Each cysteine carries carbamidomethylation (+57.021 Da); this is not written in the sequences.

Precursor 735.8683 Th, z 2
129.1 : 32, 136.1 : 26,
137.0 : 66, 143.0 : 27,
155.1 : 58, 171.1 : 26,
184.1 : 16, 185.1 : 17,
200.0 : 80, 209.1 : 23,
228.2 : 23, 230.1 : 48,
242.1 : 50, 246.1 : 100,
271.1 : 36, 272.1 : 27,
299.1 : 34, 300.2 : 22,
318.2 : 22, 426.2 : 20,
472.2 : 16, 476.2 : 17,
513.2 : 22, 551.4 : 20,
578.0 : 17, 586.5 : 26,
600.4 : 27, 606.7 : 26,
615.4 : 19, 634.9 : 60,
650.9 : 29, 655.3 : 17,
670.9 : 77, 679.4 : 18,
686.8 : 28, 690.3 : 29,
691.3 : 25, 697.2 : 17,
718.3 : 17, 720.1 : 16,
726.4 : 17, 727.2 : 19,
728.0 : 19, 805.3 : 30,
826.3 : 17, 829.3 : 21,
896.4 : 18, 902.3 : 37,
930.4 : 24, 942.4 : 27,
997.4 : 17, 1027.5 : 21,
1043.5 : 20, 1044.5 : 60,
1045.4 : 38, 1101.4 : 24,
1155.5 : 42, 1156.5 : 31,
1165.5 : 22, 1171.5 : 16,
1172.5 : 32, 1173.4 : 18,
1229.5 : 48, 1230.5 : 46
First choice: AGAVQNTNDSSALSK(+8.01) 99%
Modifications: a heavy SILAC label on K15; Theoretical neutral mass: 1469.7201 Da; Share of listed intensity explained: 40%; Bonds covered: 11 of 14; Protein's organism: Homo sapiens
Labelled peaks:
129.1	b(2)
137.0	y(1)-H2O
155.1	y(1)
200.0	b(3)
242.1	y(2)
271.1	a(4)
299.1	b(4)
426.2	y(4)
513.2	y(5)
600.4	y(6)
829.3	y(8)
930.4	y(9)
1027.5	y(10)-NH3 or b(11)-H2O
1044.5	y(10)
1155.5	y(11)-NH3
1156.5	y(11)-NH3 M+1
1172.5	y(11)
1173.4	y(11) M+1
1229.5	b(13)
1230.5	b(13) M+1

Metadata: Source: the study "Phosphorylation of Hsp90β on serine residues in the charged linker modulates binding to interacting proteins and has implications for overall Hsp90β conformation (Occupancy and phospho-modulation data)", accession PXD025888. The sample was obtained from Homo sapiens. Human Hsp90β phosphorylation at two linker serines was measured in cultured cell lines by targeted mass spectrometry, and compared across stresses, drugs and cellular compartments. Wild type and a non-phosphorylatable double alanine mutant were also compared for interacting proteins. Mass spectrometer used: Orbitrap Fusion. Fragment masses are of low resolution, good to about 0.5 m/z.